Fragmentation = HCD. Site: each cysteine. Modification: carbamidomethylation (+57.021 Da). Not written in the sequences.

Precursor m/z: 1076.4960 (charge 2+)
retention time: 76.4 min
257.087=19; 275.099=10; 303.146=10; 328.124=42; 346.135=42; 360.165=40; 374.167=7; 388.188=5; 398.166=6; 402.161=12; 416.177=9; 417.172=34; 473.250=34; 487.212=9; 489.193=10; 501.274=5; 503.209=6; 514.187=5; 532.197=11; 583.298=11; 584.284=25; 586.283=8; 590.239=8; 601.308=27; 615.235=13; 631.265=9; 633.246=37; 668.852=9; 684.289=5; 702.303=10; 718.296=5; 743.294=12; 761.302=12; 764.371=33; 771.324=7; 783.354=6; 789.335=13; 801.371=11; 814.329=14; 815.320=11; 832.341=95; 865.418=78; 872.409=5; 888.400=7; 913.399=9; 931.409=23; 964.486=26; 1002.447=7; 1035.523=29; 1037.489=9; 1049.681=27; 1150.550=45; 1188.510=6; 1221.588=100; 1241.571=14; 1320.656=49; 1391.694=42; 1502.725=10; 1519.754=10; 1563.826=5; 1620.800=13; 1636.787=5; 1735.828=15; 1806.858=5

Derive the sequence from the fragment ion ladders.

Taking the precursor at m/z 1076.4960 with its charge of 2+, we get a neutral mass of 2150.977 Da.

y-ion ladder, read starting at the C-terminus, from H2O plus a proton (19.018):
y2 303.146: +284.128 = a gap, perhaps F + H
y3 360.165: +57.019 = G
y4 473.250: +113.085 = L/I
y5 601.308: +128.058 = Q
y6 764.371: +163.063 = Y
y7 865.418: +101.047 = T
y8 964.486: +99.068 = V
y9 1035.523: +71.037 = A
y10 1150.550: +115.027 = D
y11 1221.588: +71.038 = A
y12 1320.656: +99.068 = V
y13 1391.694: +71.038 = A
y14 1519.754: +128.060 = Q
y15 1620.800: +101.046 = T
y16 1735.828: +115.028 = D
y17 1806.858: +71.030 = A
MH+ - last y ion: 345.13 = an unread stretch

Stepping through the b ions from the N-terminus, beginning from a proton (1.007):
b 275.099: +274.092 = a gap, perhaps C(+57.02) + N
b 346.135: +71.036 = A
b 417.172: +71.037 = A
b 532.197: +115.025 = D
b 633.246: +101.049 = T
b 761.302: +128.056 = Q
b 832.341: +71.039 = A
b 931.409: +99.068 = V
b 1002.447: +71.038 = A
b 1188.510: +186.063 = a gap, perhaps W, or A + D, or E + G

Combined: (274.092 Da)AADTQAVADAVTYQLG(284.128 Da). These steps give only the mass of each gap. L stands for leucine or isoleucine, which have the same mass.

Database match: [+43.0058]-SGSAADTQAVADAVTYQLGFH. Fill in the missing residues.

[+43.0058]-SGS accounts for the 274.092 gap (calc. 274.091).
FH accounts for the 284.128 gap (calc. 284.127).
Total: 2150.987 Da calculated, 2150.977 Da from the precursor.

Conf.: very strong
Assignments: 303.15 y2; 360.17 y3; 473.25 y4; 601.31 y5; 764.37 y6; 865.42 y7; 964.49 y8; 1035.52 y9; 1150.55 y10; 1221.59 y11; 1320.66 y12; 1391.69 y13; 1519.75 y14; 1620.80 y15; 1735.83 y16; 1806.86 y17; 275.10 b3; 346.14 b4; 417.17 b5; 532.20 b6; 633.25 b7; 761.30 b8; 832.34 b9; 931.41 b10; 1002.45 b11; 1188.51 b13; 584.28 y5-NH3; 1502.73 y14-NH3; 257.09 b3-H2O; 328.12 b4-H2O; 514.19 b6-H2O; 615.24 b7-H2O; 743.29 b8-H2O; 814.33 b9-H2O; 815.32 b9-NH3; 913.40 b10-H2O; 416.18 int(ADTQ)